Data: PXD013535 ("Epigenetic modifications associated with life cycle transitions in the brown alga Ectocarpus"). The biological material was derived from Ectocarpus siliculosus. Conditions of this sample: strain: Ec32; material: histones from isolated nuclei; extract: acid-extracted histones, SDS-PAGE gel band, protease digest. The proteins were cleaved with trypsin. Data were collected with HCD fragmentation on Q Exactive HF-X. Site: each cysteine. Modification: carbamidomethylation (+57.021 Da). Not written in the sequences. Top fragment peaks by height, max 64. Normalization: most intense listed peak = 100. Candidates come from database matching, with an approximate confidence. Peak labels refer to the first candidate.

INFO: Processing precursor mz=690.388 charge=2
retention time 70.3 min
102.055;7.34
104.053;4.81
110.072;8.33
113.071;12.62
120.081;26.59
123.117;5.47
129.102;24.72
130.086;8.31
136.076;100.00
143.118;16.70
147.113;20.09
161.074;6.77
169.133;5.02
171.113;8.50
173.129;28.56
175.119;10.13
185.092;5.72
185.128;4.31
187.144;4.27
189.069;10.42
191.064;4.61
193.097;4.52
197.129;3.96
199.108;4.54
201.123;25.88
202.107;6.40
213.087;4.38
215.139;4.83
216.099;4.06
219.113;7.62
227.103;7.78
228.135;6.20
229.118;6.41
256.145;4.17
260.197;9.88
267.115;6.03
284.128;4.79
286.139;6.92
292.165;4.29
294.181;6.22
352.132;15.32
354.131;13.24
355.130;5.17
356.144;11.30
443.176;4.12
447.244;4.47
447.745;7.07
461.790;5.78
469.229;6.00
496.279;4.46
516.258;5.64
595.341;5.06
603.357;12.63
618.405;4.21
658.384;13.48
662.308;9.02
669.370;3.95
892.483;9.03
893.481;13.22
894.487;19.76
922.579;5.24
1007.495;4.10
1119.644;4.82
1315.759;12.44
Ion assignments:
- y1, 147.113
- y2, 260.197
- y8, 922.579
- y8²⁺, 461.790
- y10²⁺, 603.357
- b9, 1007.495
- y1-H2O, 129.102
- y1-NH3, 130.086
- immonium E, 102.055
- immonium H, 110.072
Hits:
- SSPWHEVALLLK (prob. 90%)
Molecular formula: C65H102N16O17 | Calculated monoisotopic mass: 1378.7609 Da | Explained intensity: 16% | Cleavages seen: 5 of 11 | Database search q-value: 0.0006 | Order taken from the database: P3-W4, H5-L9